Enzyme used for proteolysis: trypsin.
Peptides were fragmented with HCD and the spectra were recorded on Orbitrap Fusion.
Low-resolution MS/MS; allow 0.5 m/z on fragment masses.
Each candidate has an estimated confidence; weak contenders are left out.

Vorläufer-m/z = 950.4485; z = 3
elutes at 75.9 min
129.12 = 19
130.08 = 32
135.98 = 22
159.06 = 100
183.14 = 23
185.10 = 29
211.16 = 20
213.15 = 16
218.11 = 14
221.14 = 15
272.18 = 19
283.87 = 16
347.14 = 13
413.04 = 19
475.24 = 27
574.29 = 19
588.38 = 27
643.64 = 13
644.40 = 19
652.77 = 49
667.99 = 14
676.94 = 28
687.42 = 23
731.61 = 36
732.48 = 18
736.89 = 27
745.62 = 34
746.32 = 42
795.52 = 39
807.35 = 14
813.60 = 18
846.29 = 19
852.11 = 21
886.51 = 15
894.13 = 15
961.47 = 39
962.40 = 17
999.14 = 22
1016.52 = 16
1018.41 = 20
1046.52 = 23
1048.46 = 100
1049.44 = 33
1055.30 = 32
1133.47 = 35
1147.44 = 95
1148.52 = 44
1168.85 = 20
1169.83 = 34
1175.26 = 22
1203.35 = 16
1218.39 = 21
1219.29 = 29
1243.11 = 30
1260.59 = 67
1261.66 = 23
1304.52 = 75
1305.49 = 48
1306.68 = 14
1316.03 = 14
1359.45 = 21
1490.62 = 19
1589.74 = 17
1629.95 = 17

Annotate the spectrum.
{"y2": 218.11, "y3": 347.14, "y4": 475.24, "y7": 846.29, "y8": 961.47, "y9": 1048.46, "y10": 1147.44, "y10 2+": 574.29, "y11": 1260.59, "b9": 1046.52, "b11": 1304.52, "b11 2+": 652.77, "b12": 1490.62, "b12 2+": 746.32, "b13": 1589.74, "b13 2+": 795.52, "b14 2+": 852.11, "y1-H2O": 129.12, "y1-NH3": 130.08, "b12-H2O 2+": 736.89, "b21-H2O 2+": 1243.11, "y5 or b10 2+": 588.38, "Imm-W": 159.06, "y8 M+1": 962.40, "y9 M+1": 1049.44, "y10 M+1": 1148.52, "y11 M+1": 1261.66, "b11 M+1": 1305.49}

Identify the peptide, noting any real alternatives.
{"SSQSERELEEEWVIVSDEEIQEAK": 0.99}

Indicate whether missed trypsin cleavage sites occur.
1, namely after R6.